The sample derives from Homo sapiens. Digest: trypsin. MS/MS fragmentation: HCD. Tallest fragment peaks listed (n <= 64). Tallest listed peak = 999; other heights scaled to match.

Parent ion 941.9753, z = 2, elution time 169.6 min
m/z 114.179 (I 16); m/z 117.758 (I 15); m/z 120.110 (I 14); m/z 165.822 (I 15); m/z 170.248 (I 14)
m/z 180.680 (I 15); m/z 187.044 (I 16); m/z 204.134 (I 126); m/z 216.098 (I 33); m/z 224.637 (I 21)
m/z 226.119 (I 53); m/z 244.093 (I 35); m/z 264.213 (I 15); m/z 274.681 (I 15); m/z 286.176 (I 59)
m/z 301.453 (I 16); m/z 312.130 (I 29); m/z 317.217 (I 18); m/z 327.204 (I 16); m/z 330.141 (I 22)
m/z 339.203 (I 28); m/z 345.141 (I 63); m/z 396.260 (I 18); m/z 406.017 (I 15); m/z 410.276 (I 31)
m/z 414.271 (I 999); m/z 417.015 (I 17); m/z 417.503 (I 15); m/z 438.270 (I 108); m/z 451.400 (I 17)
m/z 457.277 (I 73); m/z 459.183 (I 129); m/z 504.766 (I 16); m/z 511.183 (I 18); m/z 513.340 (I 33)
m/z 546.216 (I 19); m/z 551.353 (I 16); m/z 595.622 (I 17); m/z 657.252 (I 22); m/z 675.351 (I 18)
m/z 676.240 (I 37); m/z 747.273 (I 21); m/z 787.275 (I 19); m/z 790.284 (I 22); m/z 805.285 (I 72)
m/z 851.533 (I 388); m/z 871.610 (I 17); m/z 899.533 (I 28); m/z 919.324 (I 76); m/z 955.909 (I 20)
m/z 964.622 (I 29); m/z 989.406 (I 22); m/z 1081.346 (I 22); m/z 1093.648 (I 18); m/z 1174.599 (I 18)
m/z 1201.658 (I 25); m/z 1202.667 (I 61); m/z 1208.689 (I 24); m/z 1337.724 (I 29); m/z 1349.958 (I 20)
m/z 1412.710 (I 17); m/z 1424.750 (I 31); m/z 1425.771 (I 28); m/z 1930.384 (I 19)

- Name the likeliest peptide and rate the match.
    (carb)-ATNESEDEIPQLVPIGK: firm

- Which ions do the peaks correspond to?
  204.134 (y2) | 216.098 (b2) | 226.119 (PQ internal) | 244.093 (NE internal) | 312.130 (b3-H2O) | 317.217 (y3) | 330.141 (b3) | 339.203 (IPQ internal) | 345.141 (TNE internal) | 396.260 (y4-H2O) | 414.271 (y4) | 438.270 (PQLV internal) | 459.183 (b4) | 513.340 (y5) | 546.216 (b5) | 657.252 (b6-H2O) | 790.284 (b7) | 851.533 (y8) | 919.324 (b8) | 964.622 (y9) | 1208.689 (y11) | 1337.724 (y12) | 1424.750 (y13)

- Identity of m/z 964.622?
  What appears at m/z 964.622 is y9, namely the last 9 residues (IPQLVPIGK), charge 1+.